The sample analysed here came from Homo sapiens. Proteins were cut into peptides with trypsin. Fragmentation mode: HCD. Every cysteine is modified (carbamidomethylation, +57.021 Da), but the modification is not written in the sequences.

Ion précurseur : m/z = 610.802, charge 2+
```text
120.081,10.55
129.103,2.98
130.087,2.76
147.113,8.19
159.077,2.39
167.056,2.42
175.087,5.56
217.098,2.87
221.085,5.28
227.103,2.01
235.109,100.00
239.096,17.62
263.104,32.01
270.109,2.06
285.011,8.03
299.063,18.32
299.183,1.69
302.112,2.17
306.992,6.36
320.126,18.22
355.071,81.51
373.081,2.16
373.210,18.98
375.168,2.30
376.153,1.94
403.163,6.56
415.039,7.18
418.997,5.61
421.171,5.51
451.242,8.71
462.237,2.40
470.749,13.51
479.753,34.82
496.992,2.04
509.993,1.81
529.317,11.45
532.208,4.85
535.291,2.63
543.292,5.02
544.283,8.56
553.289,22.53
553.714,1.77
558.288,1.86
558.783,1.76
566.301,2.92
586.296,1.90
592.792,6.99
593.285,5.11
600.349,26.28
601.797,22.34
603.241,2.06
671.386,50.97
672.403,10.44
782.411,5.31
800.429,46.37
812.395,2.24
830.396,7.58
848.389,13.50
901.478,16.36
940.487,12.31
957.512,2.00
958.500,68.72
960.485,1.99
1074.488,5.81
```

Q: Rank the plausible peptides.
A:
- DFGTEAARPQ(deam)K | 99%

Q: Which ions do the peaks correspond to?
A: 120.081 = Imm-F; 129.103 = y1-H2O+; 130.087 = y1-NH3+; 147.113 = y1+; 159.077 = int GT; 227.103 = int PQ(deam); 235.109 = a2+; 263.104 = b2+; 299.183 = int AAR; 302.112 = b3-H2O+; 320.126 = b3+; 373.210 = y3+; 403.163 = b4-H2O+; 421.171 = b4+; 451.242 = y8++; 470.749 = y9-H2O++; 479.753 = y9++; 529.317 = y4+; 532.208 = b5-H2O+; 544.283 = y10-H2O++; 553.289 = y10++; 600.349 = y5+; 601.797 = precursor-H2O++; 603.241 = b6-H2O+; 671.386 = y6+; 782.411 = y7-H2O+; 800.429 = y7+; 848.389 = b8+; 901.478 = y8+; 940.487 = y9-H2O+; 958.500 = y9+; 1074.488 = b10+